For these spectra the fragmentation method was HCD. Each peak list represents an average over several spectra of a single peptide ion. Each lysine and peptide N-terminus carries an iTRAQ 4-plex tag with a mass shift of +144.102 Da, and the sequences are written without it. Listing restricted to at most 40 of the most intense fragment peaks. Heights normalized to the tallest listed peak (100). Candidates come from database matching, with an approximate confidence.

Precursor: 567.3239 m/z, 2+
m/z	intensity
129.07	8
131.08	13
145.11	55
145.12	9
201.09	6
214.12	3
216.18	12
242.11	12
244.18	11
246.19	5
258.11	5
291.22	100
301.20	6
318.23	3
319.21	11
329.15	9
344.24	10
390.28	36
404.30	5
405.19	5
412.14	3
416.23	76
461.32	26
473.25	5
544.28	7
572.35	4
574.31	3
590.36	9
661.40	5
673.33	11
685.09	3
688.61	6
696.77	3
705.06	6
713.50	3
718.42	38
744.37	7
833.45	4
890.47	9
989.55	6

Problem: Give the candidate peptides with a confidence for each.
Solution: {"VGN[Deamidated]GAEAVK": "99%"}

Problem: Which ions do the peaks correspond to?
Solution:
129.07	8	int. GA
131.08	13	?
145.11	55	tag ion
145.12	9	?
201.09	6	int. AE
214.12	3	?
216.18	12	a1
242.11	12	?
244.18	11	b1
246.19	5	?
258.11	5	int. GAE
291.22	100	y1
301.20	6	b2
318.23	3	?
319.21	11	?
329.15	9	int. GAEA
344.24	10	?
390.28	36	y2
404.30	5	?
405.19	5	?
412.14	3	?
416.23	76	b3
461.32	26	y3
473.25	5	b4
544.28	7	b5
572.35	4	y4-H2O
574.31	3	?
590.36	9	y4
661.40	5	y5
673.33	11	b6
685.09	3	?
688.61	6	?
696.77	3	?
705.06	6	?
713.50	3	?
718.42	38	y6
744.37	7	b7
833.45	4	y7
890.47	9	y8
989.55	6	?

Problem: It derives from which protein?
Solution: Peptidyl-prolyl cis-trans isomerase FKBP16-4, chloroplastic (FKBP16-4, Q9SR70), residues 114 to 122.

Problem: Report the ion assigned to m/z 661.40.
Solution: At m/z 661.40 the ion is y5, which denotes the last 5 residues (AEAVK), charge 1+.

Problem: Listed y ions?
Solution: y1, y2, y3, y4, y5, y6, y7 and y8.